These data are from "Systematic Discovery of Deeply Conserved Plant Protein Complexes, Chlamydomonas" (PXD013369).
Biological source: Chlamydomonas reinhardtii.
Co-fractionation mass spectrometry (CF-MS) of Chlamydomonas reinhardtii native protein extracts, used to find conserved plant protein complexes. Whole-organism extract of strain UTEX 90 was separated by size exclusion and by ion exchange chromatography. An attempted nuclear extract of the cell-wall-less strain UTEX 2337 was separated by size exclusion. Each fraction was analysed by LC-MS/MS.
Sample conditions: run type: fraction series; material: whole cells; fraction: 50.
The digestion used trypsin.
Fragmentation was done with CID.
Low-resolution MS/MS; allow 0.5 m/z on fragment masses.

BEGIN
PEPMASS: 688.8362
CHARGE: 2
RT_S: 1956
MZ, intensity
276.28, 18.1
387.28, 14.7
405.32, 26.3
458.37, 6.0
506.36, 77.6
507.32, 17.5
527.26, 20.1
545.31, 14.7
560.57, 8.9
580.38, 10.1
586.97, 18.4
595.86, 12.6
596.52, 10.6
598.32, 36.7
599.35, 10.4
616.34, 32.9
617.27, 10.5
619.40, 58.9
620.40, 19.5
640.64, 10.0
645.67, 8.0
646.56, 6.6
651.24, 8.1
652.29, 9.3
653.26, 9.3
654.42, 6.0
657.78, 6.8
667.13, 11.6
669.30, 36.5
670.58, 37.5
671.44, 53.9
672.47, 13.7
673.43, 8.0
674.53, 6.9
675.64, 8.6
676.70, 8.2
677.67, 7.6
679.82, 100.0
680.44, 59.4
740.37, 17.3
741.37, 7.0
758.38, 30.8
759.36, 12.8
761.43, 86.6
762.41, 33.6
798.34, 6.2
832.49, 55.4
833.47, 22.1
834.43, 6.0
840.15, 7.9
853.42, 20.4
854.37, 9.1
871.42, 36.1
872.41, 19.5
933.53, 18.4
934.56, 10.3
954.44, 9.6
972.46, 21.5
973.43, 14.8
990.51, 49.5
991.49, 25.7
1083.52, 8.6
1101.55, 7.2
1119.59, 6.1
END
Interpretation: ADAEGTAAALTETR
Chance of being right: 99%
Next best: -
PTMs: none; Calculated monoisotopic mass: 1375.6579 Da; Intensity explained: 75%; Bonds covered: 11 of 13; Protein: Uncharacterized protein (CHLRE_07g336750v5, A0A2K3DKA0); Position in protein: 1745-1758
Fragment assignments:
p-H2O++ 679.82
y7+ 761.43
y4+ 506.36
y5+ 619.40
y8+ 832.49
y10+ 990.51
b7-H2O+ 598.32
b8-H2O+ 669.30
b10+ 871.42
y7+ M+1 762.41
b7+ 616.34
b9+ 758.38
y3+ 405.32
y10+ M+1 991.49
y8+ M+1 833.47
b11+ 972.46
b10-H2O+ 853.42
b6-H2O+ 527.26
b10+ M+1 872.41
y5+ M+1 620.40
y9+ 933.53
y2+ 276.28
y4+ M+1 507.32
b9-H2O+ 740.37
b11+ M+1 973.43
b4+ or y3-H2O+ 387.28
b6+ 545.31
b9+ M+1 759.36
y12++ 595.86
b7+ M+1 617.27
b7-H2O+ M+1 599.35
y9+ M+1 934.56
b11-H2O+ 954.44
y13++ 653.26
b10-H2O+ M+1 854.37
y11++ 560.57
b12-H2O+ 1083.52
y11+ 1119.59
y9-H2O++ 458.37